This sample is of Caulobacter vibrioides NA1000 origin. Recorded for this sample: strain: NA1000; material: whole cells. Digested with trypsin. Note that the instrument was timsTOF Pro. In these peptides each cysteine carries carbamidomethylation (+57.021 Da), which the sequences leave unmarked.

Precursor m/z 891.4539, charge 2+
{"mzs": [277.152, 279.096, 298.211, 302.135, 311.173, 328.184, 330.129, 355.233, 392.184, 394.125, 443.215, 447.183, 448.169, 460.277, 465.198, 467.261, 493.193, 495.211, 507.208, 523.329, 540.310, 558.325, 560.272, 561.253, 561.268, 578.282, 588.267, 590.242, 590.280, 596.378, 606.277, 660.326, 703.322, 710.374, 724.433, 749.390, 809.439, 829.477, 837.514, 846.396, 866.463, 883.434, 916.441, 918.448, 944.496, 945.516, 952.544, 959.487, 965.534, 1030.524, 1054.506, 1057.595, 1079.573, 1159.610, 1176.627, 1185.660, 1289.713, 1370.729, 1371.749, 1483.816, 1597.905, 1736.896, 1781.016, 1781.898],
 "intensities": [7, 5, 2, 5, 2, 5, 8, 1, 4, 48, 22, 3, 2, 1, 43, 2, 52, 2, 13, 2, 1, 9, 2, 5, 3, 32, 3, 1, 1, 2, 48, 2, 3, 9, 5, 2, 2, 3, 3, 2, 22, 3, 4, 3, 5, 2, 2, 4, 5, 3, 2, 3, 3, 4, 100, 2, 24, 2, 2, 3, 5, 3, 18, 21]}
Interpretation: YDDVLPNVGVSYELAK [high]
Modified residues: none | Matched intensity: 76% | Bond coverage: 10 of 15 | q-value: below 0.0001 | Species: Caulobacter vibrioides | Precursor neutral mass: 1780.893 Da
Annotated peaks: b2 = 279.096, int. PNV = 311.173, int. DVL = 328.184, int. DDV = 330.129, b3 = 394.125, int. DDVL = 443.215, y4 = 460.277, a4 = 465.198, int. PNVGV = 467.261, b4 = 493.193, a5 = 578.282, b5-H2O = 588.267, b5 = 606.277, y6 = 710.374, y7 = 809.439, y8 = 866.463, b8 = 916.441, y9 = 965.534, y10 = 1079.573, y11-NH3 = 1159.610, y11 = 1176.627, y12 = 1289.713, y13-NH3 = 1371.749, parent = 1781.898
Another precursor seems to contribute: IAIIGGAQLNGTIPVSGAK (2+, m/z 890.52): b3 = 298.211, y6 = 558.325, b7 = 596.378, b8 = 724.433, y9 = 829.477, b9 = 837.514